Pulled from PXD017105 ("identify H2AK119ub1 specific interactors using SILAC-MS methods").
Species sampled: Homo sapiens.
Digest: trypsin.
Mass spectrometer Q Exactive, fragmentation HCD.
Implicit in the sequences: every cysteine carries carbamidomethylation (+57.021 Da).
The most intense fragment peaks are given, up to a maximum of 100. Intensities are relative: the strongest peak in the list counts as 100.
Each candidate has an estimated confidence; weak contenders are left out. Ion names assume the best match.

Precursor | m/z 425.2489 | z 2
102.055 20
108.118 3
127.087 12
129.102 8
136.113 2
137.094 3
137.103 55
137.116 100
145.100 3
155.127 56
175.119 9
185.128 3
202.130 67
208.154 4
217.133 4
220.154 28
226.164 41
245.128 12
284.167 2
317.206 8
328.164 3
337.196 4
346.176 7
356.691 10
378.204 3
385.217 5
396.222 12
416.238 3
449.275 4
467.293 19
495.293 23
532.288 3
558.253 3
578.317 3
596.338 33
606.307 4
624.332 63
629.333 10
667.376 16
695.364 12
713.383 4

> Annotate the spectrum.
102.06 -> E immonium, 137.12 -> y1-H2O, 155.13 -> y1, 208.15 -> y2-H2O, 226.16 -> y2, 337.20 -> y3-H2O, 396.22 -> b4, 467.29 -> a5, 495.29 -> b5, 596.34 -> a6, 624.33 -> b6, 667.38 -> a7, 695.36 -> b7

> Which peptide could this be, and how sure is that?
R[Label:13C(6)15N(4)]GATVEAK[Label:13C(6)15N(2)] 0.99

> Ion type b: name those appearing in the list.
b4, b5, b6 and b7.